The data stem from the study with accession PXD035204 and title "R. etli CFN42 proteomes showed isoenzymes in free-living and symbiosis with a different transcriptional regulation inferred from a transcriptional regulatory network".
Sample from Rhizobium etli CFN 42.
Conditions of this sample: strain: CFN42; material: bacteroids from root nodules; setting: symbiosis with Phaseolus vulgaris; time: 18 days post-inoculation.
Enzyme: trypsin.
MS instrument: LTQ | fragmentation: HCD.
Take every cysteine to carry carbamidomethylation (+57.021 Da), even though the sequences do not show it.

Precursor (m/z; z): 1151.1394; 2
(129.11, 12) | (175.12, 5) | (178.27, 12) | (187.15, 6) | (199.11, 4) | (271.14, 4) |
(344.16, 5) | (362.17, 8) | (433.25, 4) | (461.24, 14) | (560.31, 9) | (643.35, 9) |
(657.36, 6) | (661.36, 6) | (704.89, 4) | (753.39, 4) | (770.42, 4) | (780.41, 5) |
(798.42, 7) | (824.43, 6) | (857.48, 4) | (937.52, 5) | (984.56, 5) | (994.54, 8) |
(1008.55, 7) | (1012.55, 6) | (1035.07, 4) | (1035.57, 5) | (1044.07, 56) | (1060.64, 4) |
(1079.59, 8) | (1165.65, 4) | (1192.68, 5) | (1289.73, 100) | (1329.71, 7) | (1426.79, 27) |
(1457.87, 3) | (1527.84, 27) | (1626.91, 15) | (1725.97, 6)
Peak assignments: y(1) +R (175.12), y(7) (753.39), y(8) +A (824.43), y(9) +L (937.52), y(10) +A (1008.55), y(11) +A (1079.59), y(12) +L (1192.68), y(13) +P (1289.73), y(14) +H (1426.79), y(15) +T (1527.84), y(16) +V (1626.91), y(17) +V (1725.97), y(20)^2+ +PTY (1044.07), b(9) (1012.55), y(14)-H2O^2+ (704.89), y(20)-H2O^2+ (1035.07), y(20)-NH3^2+ (1035.57), b(6)-H2O (657.36), b(8)-H2O (857.48), b(9)-H2O (994.54), a(2) (187.15), a(9) (984.56), internal-PT (199.11), internal-PTY-H2O (344.16), internal-PTY (362.17), internal-PTYV (461.24), internal-PTYVV (560.31), internal-PTYVVT (661.36)
ID: TIPTYVVTHPLAALAGLSSYAR [almost certain]
Modified residues: none
Chemical formula: C106H169N27O30
Calculated mass: 2300.2529 Da
Precursor mass error: +4.9 ppm
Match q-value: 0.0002
Source protein: Glucokinase (glk, Q2KDT9)
Species: Rhizobium etli
Precursor neutral mass: 2300.264 Da
Order taken from the database: T1-I2, P3-Y5, G16-A21